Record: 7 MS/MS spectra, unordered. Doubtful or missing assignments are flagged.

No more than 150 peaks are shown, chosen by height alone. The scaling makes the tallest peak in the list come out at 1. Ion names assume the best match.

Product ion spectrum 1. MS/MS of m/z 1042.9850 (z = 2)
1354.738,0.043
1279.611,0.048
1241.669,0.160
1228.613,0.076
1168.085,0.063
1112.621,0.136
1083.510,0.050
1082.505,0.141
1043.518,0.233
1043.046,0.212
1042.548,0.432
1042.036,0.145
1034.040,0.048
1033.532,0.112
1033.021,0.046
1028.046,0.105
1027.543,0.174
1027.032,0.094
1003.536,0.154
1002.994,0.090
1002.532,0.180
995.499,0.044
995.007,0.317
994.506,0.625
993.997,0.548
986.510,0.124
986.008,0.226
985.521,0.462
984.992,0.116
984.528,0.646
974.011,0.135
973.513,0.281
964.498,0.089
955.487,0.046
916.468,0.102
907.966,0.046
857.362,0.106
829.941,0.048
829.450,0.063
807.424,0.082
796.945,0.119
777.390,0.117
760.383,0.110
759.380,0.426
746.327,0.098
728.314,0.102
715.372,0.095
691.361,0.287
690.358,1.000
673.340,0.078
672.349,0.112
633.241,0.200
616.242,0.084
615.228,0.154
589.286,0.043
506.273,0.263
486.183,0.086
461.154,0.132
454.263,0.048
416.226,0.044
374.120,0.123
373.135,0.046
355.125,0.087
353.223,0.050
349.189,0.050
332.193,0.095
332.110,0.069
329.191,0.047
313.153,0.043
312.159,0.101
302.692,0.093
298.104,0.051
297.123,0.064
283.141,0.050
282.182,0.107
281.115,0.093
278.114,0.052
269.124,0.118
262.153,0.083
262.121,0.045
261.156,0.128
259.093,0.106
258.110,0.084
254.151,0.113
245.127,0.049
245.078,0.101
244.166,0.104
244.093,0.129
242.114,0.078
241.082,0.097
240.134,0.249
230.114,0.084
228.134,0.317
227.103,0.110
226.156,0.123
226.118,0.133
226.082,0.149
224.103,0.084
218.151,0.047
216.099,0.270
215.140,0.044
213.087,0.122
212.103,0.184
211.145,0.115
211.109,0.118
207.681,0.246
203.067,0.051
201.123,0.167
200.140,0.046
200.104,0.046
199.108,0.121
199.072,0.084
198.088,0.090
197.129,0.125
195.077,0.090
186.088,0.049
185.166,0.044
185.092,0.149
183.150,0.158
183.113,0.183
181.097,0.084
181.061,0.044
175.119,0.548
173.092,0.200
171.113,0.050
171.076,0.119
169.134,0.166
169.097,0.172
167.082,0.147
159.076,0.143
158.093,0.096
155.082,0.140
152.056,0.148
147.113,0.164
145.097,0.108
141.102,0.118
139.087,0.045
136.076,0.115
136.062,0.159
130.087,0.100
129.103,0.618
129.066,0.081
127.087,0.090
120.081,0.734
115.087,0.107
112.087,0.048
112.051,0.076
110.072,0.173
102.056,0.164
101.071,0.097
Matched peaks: y1 (175.119) | y2 (262.153) | y4 (506.273) | y6 (690.358) | y7 (857.362) | y9 (1082.505) | b2 (173.092) | b6 (633.241) | b7 (746.327) | b11 (1228.613) | y1-NH3 (158.093) | y2-NH3 (245.127) | y6-H2O (672.349) | y6-NH3 (673.340) | y7-H3PO4 (759.380) | y9-H3PO4 (984.528) | y10-H3PO4 (1112.621) | y11-H3PO4 (1241.669) | y12-H3PO4 (1354.738) | y16-H3PO4 2+ (907.966) | b2-H2O (155.082) | b3-H2O (242.114) | b5-H2O (486.183) | b6-H2O (615.228) | b7-H2O (728.314) | a2 (145.097) | precursor-H3PO4 2+ (993.997) | int. SDE (332.110) | int. DEE (374.120) | int. SDEE (461.154) | immonium E (102.056) | immonium R-NH3 (112.087) | immonium F (120.081) | y6 isotope (691.361) | y7-H3PO4 isotope (760.383) | precursor-H3PO4 2+ isotope (994.506) | precursor-H3PO4 2+ 2nd isotope (995.007) | y9 isotope (1083.510)
Candidates:
* ATSDEEIEKPKS[+79.9663]PSPFSR (98%)
Taxon: Neurospora crassa; Neutral mass: 2083.955 Da; Stretches of unproven order: A1-T2, S3-E6, E8-K9, P10-K11, P13-S14, P15-F16

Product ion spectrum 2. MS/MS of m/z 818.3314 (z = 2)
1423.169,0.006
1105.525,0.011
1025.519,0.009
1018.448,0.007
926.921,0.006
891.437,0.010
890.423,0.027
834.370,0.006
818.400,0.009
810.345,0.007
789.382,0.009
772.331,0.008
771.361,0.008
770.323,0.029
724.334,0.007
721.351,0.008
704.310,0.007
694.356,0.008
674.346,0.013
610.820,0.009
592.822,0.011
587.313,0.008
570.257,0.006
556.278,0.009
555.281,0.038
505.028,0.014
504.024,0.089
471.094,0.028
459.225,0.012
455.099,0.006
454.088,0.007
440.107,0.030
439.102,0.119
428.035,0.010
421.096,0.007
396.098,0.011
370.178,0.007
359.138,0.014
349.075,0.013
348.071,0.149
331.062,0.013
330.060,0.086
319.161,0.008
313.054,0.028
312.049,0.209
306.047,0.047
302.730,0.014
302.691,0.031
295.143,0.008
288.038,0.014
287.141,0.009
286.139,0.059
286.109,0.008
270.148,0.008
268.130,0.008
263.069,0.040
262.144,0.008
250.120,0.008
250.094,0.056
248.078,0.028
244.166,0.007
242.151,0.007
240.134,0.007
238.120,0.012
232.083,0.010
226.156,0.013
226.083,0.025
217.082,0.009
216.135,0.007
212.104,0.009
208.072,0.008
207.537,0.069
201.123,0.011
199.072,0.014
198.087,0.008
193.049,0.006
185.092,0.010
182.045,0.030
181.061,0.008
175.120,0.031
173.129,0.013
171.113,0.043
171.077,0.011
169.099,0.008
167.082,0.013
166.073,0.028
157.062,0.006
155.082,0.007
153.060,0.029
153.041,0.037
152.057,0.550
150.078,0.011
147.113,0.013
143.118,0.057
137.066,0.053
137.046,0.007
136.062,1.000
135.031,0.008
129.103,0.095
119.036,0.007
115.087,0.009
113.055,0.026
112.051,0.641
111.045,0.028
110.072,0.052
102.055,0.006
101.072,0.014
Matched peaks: y8 (772.331) | b2 (171.113) | b3 (286.139) | y6-H3PO4 (459.225) | y7-H3PO4 (587.313) | y8-H3PO4 (674.346) | y9-H3PO4 (789.382) | y10-H3PO4 (890.423) | y12-H3PO4 (1105.525) | b3-H2O (268.130) | a2 (143.118) | immonium Q (101.072) | b3 isotope (287.141)
Candidates:
* GLDM[+15.9949]SQTDSKASGS[+79.9663]GV (40%)
* GLDM[+15.9949]SQTDSKAS[+79.9663]GSGV (30%)
* GLDM[+15.9949]SQTDS[+79.9663]KASGSGV (15%)
These differ only in where the modification sits.
Taxon: Neurospora crassa; Neutral mass: 1634.648 Da

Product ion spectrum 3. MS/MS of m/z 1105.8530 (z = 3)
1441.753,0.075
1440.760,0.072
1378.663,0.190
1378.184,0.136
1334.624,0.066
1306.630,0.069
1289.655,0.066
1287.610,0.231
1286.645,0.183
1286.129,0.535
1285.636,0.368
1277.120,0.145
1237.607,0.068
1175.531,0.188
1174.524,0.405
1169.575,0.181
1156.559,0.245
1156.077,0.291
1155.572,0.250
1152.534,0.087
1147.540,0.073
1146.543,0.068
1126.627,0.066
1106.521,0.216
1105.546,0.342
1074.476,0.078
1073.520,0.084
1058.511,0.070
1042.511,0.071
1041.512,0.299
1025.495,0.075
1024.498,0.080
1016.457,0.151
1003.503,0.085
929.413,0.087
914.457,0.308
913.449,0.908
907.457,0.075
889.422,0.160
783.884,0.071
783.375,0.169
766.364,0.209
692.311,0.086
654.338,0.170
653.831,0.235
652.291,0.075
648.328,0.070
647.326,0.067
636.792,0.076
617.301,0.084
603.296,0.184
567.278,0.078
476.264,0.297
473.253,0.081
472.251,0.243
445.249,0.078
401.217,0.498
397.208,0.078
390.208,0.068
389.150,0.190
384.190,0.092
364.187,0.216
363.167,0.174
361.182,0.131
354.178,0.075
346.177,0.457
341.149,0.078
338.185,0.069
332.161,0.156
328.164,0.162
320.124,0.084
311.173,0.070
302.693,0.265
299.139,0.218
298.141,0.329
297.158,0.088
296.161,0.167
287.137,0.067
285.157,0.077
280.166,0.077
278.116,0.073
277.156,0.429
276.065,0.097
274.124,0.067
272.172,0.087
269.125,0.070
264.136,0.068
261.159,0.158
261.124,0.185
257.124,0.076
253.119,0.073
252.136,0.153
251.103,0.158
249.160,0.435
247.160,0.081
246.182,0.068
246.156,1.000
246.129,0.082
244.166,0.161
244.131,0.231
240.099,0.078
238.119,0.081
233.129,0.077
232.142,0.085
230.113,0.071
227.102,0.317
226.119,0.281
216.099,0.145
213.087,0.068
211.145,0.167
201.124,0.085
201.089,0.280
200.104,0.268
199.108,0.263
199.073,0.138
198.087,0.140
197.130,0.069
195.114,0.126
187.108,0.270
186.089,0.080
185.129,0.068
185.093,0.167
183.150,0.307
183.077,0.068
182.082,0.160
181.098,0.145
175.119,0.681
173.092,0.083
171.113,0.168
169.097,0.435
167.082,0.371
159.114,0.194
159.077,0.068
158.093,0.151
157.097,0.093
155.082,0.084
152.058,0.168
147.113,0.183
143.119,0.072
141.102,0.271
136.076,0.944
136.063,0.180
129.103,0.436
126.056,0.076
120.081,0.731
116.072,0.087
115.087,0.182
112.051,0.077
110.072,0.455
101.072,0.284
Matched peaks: y1 (175.119) | y2 (246.156) | y3 (361.182) | y3 2+ (181.098) | y5 (617.301) | y8 (913.449) | y9 (1041.512) | y10 (1169.575) | y11 (1306.630) | y14 2+ (783.375) | y16 2+ (889.422) | y23 2+ (1334.624) | b2 (277.156) | b3 (364.187) | b6 (648.328) | y1-NH3 (158.093) | y9-NH3 (1024.498) | y10-NH3 (1152.534) | y19-H3PO4 2+ (1058.511) | y21-H3PO4 2+ (1155.572) | y23-H3PO4 2+ (1285.636) | y25-H3PO4 2+ (1378.184) | b3-H2O (346.177) | b4-H2O (445.249) | b13-H3PO4 (1440.760) | b23-H2O 2+ (1277.120) | a2 (249.160) | int. SVG-H2O (226.119) | int. SVG (244.131) | int. VGQ (285.157) | int. QPA (297.158) | int. AQQ (328.164) | int. QQP (354.178) | immonium Q (101.072) | immonium H (110.072) | immonium Y (136.076) | y2 isotope (247.160) | y8 isotope (914.457) | y9-NH3 isotope (1025.495) | y9 isotope (1042.511) | y21-H3PO4 2+ isotope (1156.077) | y23-H3PO4 2+ isotope (1286.129) | b13-H3PO4 isotope (1441.753)
Candidates:
* IYSVGQPYPPRLS[+79.9663]PDTSAHQQPAQQQDAR (98%)
Taxon: Neurospora crassa; Neutral mass: 3314.537 Da; Stretches of unproven order: I1-Y2, V4-Q6, P7-S13, P14-D15, T16-A18, P22-Q24

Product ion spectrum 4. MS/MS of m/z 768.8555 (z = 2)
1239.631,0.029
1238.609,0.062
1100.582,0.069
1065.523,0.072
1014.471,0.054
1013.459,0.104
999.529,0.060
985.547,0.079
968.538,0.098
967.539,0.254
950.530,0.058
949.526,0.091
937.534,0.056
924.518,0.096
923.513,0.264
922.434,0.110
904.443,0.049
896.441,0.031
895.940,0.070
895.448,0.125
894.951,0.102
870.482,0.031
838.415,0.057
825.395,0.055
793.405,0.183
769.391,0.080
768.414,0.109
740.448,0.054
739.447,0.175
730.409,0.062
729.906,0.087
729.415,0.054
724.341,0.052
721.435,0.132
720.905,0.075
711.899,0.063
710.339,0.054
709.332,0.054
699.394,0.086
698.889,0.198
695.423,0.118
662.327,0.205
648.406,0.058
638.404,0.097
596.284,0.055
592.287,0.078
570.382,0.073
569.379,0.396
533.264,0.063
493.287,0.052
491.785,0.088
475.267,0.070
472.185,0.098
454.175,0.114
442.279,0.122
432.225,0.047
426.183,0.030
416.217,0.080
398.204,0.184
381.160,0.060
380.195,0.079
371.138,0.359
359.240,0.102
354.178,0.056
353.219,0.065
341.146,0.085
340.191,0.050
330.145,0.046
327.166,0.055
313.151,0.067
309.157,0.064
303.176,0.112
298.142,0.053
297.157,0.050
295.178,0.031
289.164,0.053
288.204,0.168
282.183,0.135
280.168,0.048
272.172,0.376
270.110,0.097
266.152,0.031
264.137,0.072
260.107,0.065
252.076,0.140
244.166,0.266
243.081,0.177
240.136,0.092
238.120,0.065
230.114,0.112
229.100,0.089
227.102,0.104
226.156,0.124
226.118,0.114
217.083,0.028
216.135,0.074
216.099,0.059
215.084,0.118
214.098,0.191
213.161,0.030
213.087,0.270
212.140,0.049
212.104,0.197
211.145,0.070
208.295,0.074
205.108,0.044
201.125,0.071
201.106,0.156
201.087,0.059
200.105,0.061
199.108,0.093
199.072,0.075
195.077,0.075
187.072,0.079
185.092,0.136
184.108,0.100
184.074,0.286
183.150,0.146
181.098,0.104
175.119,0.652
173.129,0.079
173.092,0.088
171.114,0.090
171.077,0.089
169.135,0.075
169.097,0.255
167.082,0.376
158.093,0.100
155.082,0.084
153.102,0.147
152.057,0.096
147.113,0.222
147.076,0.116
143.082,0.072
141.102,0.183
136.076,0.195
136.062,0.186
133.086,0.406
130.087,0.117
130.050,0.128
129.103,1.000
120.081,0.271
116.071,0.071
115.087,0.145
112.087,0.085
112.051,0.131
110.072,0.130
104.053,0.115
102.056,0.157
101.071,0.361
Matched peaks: y1 (175.119) | y2 (288.204) | y3 (359.240) | y5 (569.379) | y9 (1065.523) | y9 2+ (533.264) | b2 (243.081) | b3 (371.138) | b4 (472.185) | y1-NH3 (158.093) | y6-H3PO4 (638.404) | y7-H3PO4 (739.447) | y8-H3PO4 (870.482) | y9-H3PO4 (967.539) | b4-H2O (454.175) | a2 (215.084) | immonium Q (101.071) | immonium M (104.053) | immonium R-NH3 (112.087) | y5 isotope (570.382) | y7-H3PO4 isotope (740.448) | y9-H3PO4 isotope (968.538)
Candidates:
* [-17.0265]-QMQTPMTS[+79.9663]PLAIR (85%)
Taxon: Neurospora crassa; Neutral mass: 1535.696 Da; Stretches of unproven order: Q1-M2, P5-S8, P9-L10

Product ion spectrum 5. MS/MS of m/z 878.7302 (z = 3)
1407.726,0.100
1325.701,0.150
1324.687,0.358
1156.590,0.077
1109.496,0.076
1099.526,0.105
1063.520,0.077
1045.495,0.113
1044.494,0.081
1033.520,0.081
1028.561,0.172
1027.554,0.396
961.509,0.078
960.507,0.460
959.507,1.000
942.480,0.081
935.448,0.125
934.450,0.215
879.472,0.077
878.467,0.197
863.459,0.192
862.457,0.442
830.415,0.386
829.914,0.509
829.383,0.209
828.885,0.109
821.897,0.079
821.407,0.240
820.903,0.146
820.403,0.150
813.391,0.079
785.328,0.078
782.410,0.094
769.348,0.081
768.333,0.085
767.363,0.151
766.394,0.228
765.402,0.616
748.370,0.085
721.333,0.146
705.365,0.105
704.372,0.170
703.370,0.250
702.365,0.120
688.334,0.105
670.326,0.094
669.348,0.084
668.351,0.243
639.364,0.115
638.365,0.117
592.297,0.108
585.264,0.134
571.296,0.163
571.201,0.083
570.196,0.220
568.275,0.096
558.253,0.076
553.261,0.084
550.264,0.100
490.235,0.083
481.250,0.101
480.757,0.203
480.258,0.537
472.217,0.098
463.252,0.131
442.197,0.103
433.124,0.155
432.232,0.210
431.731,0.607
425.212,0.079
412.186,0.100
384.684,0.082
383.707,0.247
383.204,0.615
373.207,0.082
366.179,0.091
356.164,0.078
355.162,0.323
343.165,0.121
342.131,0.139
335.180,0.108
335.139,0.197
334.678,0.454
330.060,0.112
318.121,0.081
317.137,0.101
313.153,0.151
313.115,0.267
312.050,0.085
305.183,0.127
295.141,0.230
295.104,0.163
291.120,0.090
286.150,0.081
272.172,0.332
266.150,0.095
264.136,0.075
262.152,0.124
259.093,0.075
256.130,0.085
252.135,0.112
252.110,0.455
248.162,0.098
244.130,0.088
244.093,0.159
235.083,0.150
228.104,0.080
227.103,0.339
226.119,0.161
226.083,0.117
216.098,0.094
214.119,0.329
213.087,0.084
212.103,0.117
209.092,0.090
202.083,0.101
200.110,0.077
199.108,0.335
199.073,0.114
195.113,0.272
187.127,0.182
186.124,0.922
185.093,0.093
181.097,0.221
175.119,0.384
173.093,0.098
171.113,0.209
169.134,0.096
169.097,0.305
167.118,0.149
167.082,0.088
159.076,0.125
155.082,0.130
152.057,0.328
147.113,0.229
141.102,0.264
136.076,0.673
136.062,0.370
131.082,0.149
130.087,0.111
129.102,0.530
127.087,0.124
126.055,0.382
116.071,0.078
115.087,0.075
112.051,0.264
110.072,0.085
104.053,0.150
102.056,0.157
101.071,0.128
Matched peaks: y1 (175.119) | y6 (571.296) | y6 2+ (286.150) | y7 (668.351) | y7 2+ (334.678) | y8 (765.402) | y8 2+ (383.204) | y9 (862.457) | y9 2+ (431.731) | y10 (959.507) | y10 2+ (480.258) | b2 (173.093) | y8-NH3 (748.370) | y10-NH3 (942.480) | b2-H2O (155.082) | b3-H2O (256.130) | b6-H2O (568.275) | int. TPN-H2O (295.141) | int. TPN (313.153) | int. PPNG (366.179) | int. PASTSN (558.253) | immonium M (104.053) | immonium Y (136.076) | y7 2+ isotope (335.180) | y8 2+ isotope (383.707) | y9 2+ isotope (432.232) | y10 2+ isotope (480.757) | y7 isotope (669.348) | y9 isotope (863.459) | y10 isotope (960.507) | y10 2nd isotope (961.509)
Candidates:
* TATPNTPASTSNMAS[+79.9663]YPPPPPNGAGR (30%)
* TATPNT[+79.9663]PASTSNMASYPPPPPNGAGR (25%)
* TAT[+79.9663]PNTPASTSNMASYPPPPPNGAGR (20%)
These differ only in where the modification sits.
Neutral mass: 2633.169 Da

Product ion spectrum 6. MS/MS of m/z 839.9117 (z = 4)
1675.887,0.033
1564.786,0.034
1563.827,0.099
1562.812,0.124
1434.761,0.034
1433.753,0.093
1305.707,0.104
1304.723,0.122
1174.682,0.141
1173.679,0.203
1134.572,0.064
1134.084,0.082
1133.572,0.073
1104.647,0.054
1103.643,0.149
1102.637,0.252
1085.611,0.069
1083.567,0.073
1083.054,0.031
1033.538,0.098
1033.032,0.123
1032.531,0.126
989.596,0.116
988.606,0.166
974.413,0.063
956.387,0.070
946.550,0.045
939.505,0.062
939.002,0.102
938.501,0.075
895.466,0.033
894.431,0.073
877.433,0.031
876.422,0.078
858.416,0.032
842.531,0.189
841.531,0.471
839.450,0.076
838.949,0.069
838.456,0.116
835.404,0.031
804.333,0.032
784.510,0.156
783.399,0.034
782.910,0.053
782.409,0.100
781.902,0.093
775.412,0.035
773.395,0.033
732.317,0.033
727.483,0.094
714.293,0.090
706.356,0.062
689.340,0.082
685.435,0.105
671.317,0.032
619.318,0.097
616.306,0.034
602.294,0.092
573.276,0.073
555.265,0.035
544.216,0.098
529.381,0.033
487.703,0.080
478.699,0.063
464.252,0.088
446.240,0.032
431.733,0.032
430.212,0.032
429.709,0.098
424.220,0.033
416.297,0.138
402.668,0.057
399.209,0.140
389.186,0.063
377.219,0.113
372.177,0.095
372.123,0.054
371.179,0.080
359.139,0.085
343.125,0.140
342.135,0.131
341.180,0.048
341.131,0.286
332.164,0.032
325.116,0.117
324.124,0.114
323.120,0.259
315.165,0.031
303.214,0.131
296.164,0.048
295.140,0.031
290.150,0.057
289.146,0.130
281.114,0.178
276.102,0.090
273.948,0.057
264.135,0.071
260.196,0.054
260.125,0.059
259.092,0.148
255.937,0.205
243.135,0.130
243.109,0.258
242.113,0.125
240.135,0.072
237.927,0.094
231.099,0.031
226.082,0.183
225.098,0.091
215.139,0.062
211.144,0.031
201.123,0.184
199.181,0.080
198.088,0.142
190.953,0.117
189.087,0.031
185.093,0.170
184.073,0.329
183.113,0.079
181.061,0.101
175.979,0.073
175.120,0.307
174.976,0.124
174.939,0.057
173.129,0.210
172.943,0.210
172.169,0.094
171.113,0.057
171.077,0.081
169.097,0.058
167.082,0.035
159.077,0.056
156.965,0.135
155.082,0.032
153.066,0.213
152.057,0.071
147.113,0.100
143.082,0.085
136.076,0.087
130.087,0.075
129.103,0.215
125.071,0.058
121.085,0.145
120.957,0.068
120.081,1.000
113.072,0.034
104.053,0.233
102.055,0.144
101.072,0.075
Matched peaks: y1 (175.120) | y2 (303.214) | y3 (416.297) | y4 (529.381) | y6 (727.483) | y7 (784.510) | y8 (841.531) | y9 (988.606) | y10 (1102.637) | y11 (1173.679) | y12 (1304.723) | y13 (1433.753) | y14 (1562.812) | y14 2+ (781.902) | y15 (1675.887) | y17 2+ (938.501) | y19 2+ (1032.531) | y20 2+ (1083.054) | y21 2+ (1133.572) | b2 (243.109) | b7 (804.333) | y10-NH3 (1085.611) | y14-NH3 2+ (773.395) | b2-H2O (225.098) | b2-NH3 (226.082) | b6-H3PO4 (619.318) | b7-H3PO4 (706.356) | b9-H3PO4 (894.431) | b9-H2O (974.413) | a1 (101.072) | precursor-H2O 4+ (835.404) | int. TTG-H2O (242.113) | int. TTG (260.125) | int. GMS (276.102) | int. MSL (332.164) | int. IEE (372.177) | int. GMSL (389.186) | immonium E (102.055) | immonium M (104.053) | immonium F (120.081) | immonium F isotope (121.085) | y14 2+ isotope (782.409) | y14 2+ 2nd isotope (782.910) | y8 isotope (842.531) | y17 2+ isotope (939.002) | y17 2+ 2nd isotope (939.505) | y19 2+ isotope (1033.032) | y19 2+ 2nd isotope (1033.538) | y10 isotope (1103.643) | y10 2nd isotope (1104.647) | y11 isotope (1174.682) | y13 isotope (1434.761) | y14 isotope (1563.827)
Candidates:
* QNPPS[+79.9663]LSSTVTTGMSLIEEMANFGGPTLLKR (60%)
* QNPPSLS[+79.9663]STVTTGMSLIEEMANFGGPTLLKR (20%)
* QNPPSLSS[+79.9663]TVTTGMSLIEEMANFGGPTLLKR (10%)
These differ only in where the modification sits.
Taxon: Neurospora crassa; Neutral mass: 3355.618 Da

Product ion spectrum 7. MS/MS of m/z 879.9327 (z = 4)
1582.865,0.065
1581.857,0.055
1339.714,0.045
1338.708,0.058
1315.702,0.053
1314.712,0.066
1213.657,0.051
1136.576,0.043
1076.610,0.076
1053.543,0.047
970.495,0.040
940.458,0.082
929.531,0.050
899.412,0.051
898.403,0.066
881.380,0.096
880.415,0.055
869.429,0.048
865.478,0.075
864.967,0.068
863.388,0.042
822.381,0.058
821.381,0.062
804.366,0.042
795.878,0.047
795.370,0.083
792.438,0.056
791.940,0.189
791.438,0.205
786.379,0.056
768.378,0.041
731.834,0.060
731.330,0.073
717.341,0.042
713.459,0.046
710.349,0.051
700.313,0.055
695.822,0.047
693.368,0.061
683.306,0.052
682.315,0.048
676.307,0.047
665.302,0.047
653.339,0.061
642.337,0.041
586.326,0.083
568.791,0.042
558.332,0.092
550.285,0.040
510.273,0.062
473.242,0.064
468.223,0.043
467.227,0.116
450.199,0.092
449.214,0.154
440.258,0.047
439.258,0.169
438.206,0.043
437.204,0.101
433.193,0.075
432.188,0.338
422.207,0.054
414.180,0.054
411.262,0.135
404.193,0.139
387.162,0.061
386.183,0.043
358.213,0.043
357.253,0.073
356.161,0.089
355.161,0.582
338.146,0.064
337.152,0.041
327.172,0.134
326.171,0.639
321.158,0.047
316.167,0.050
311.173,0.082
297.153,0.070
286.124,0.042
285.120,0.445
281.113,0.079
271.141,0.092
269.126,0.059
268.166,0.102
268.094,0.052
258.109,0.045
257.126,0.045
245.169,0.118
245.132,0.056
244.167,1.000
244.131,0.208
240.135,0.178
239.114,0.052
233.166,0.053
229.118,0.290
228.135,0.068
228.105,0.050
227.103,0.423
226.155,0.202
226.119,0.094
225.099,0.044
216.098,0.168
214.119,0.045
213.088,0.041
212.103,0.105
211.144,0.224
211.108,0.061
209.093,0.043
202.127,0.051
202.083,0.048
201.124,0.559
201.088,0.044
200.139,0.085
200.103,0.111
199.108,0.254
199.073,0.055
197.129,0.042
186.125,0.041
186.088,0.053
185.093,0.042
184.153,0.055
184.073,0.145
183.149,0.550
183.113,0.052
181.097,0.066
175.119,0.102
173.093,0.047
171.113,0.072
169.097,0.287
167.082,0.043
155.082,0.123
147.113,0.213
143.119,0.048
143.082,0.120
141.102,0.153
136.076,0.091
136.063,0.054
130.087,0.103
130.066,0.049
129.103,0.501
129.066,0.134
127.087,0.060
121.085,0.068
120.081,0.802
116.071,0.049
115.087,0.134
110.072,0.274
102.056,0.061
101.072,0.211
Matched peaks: y1 (147.113) | y2 (244.167) | y3 (357.253) | y7 (713.459) | y9 (929.531) | y10 (1076.610) | y11 (1213.657) | y12 (1314.712) | y15 (1581.857) | y15 2+ (791.438) | y16 2+ (864.967) | b2 (216.098) | b4 (450.199) | y1-H2O (129.103) | y1-NH3 (130.087) | y2-H2O (226.155) | y4-NH3 (411.262) | b2-NH3 (199.073) | b3-H2O (285.120) | b4-H2O (432.188) | b7-H2O (700.313) | b9-H3PO4 (898.403) | a4 (422.207) | int. PAV (268.166) | int. PNG (269.126) | int. FPA (316.167) | int. PID (326.171) | int. PEQ-H2O (337.152) | int. PEQ (355.161) | int. IFP (358.213) | int. THF (386.183) | int. PIDI (439.258) | int. DIFP (473.242) | int. PIDIF (586.326) | int. PAVTHF (653.339) | immonium Q (101.072) | immonium E (102.056) | immonium H (110.072) | immonium F (120.081) | immonium F isotope (121.085) | y2 isotope (245.169) | b3-H2O isotope (286.124) | int. PID isotope (327.172) | int. PEQ isotope (356.161) | b4-H2O isotope (433.193) | int. PIDI isotope (440.258) | y15 2+ isotope (791.940) | y15 2+ 2nd isotope (792.438) | b9-H3PO4 isotope (899.412) | y15 isotope (1582.865)
Candidates:
* TNSFPNGPT[+79.9663]PEQPIDIFPAVTHFTDAITALPK (65%)
* TNS[+79.9663]FPNGPTPEQPIDIFPAVTHFTDAITALPK (20%)
These differ only in where the modification sits.
Taxon: Neurospora crassa; Neutral mass: 3515.702 Da

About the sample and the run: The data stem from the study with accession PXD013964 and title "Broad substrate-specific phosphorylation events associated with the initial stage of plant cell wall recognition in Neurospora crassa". Species of origin: Neurospora crassa. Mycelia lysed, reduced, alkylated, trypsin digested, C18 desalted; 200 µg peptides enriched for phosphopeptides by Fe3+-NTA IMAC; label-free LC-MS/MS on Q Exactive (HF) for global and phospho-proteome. enzyme=trypsin.